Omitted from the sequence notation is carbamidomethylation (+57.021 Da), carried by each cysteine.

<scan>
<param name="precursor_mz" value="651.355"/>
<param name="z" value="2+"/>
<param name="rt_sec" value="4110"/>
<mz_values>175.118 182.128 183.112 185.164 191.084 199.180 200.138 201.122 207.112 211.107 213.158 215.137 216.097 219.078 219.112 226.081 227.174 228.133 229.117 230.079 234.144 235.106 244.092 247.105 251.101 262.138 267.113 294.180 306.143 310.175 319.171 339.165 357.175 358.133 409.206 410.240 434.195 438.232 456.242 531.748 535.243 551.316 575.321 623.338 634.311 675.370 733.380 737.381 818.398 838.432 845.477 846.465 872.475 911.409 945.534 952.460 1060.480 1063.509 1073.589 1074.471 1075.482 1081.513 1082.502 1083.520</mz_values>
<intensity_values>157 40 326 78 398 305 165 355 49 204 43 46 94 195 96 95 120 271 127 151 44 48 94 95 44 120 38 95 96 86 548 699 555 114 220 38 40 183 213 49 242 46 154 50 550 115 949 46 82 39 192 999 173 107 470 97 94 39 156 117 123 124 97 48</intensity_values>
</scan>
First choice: none found
Measured neutral mass: 1300.695 Da

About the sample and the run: Protease: trypsin. The peptides were measured on Q Exactive.